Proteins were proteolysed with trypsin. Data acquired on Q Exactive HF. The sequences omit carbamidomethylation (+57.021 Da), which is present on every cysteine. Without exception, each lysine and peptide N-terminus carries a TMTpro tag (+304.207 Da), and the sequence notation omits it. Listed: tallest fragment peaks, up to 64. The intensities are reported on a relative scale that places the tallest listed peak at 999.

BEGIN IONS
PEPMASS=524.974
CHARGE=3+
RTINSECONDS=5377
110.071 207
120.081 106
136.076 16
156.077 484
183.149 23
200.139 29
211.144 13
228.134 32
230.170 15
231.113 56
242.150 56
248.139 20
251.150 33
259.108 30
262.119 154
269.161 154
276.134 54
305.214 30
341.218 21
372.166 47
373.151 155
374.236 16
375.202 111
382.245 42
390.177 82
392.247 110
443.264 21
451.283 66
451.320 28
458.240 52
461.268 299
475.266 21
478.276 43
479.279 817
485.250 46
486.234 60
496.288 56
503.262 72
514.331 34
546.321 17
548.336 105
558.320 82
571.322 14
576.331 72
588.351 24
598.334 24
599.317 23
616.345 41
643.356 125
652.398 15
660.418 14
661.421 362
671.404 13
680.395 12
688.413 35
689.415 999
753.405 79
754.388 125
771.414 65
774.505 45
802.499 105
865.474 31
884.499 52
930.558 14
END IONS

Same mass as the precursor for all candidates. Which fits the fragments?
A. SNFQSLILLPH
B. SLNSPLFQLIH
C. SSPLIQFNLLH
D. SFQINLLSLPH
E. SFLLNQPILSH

SSPLIQFNLLH, labeled C.

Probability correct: 99%
Explained peaks: 110.071: H immonium | 120.081: F immonium | 156.077: y1 | 183.149: internal-PL-CO | 200.139: internal-NL-CO | 211.144: internal-PL | 228.134: internal-NL | 242.150: internal-IQ | 248.139: internal-QF-CO | 251.150: y2-H2O | 262.119: internal-FN | 269.161: y2 | 276.134: internal-QF | 305.214: whole tag | 341.218: internal-NLL | 375.202: internal-FNL | 382.245: y3 | 390.177: internal-QFN | 392.247: b1 | 451.283: a2 | 461.268: b2-H2O | 478.276: y4-H2O | 479.279: b2 | 496.288: y4 | 503.262: internal-IQFN | 548.336: a3 | 558.320: b3-H2O | 576.331: b3 | 643.356: y5 | 661.421: a4 | 671.404: b4-H2O | 689.415: b4 | 754.388: y6-NH3 | 771.414: y6 | 774.505: a5 | 802.499: b5 | 884.499: y7 | 930.558: b6